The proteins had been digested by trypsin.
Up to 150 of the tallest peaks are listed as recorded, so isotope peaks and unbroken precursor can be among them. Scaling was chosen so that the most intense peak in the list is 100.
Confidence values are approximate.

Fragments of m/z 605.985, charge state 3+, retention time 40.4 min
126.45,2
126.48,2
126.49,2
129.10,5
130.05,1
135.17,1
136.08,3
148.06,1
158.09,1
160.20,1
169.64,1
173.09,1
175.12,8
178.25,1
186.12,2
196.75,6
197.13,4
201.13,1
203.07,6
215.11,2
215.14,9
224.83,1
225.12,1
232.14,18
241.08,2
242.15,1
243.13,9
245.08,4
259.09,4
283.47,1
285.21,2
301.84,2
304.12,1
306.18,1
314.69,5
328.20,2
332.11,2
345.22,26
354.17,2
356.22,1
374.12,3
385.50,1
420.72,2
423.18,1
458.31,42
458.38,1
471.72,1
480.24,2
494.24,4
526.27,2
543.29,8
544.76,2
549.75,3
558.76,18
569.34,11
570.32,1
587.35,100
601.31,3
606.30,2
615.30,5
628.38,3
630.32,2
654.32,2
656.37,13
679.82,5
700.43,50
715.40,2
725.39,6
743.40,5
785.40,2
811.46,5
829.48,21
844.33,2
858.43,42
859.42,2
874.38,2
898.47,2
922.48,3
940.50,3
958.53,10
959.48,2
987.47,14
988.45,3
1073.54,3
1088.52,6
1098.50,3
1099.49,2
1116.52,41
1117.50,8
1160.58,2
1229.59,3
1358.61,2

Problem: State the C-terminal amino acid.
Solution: Arginine (R)

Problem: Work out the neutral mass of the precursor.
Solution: Multiplying (m/z − 1.00728) by 3 gives a neutral mass of 1814.933 Da.

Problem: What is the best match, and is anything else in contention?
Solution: {"KREEISDEEIELLGR": "high, 99%"}

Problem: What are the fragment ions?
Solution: 158.09 is y1-NH3, 175.12 is y1, 203.07 is int SD, 215.11 is y2-NH3, 215.14 is int EI-CO, 225.12 is int EI-H2O, 232.14 is y2, 241.08 is int EE-H2O, 243.13 is int EI, 245.08 is int DE, 259.09 is int EE, 285.21 is b2, 328.20 is y3-NH3, 332.11 is int SDE, 345.22 is y3, 356.22 is int IEL, 374.12 is int DEE, 420.72 is b7-H2O²⁺, 458.31 is y4, 494.24 is b8²⁺, 543.29 is b4, 549.75 is b9-H2O²⁺, 558.76 is b9²⁺, 569.34 is y5-H2O, 570.32 is y5-NH3, 587.35 is y5, 615.30 is b10²⁺, 628.38 is a5, 656.37 is b5, 679.82 is b11²⁺, 700.43 is y6, 725.39 is b6-H2O, 743.40 is b6, 811.46 is y7-H2O, 829.48 is y7, 858.43 is b7, 940.50 is y8-H2O, 958.53 is y8, 959.48 is a8, 987.47 is b8, 1073.54 is y9, 1088.52 is a9, 1098.50 is b9-H2O, 1116.52 is b9, 1160.58 is y10, 1229.59 is b10

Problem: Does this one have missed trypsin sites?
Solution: 2; cleavage was missed after K1 and R2.

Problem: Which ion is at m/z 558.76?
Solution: The peak at m/z 558.76 belongs to b9²⁺, i.e. the first 9 residues (KREEISDEE), charge 2+.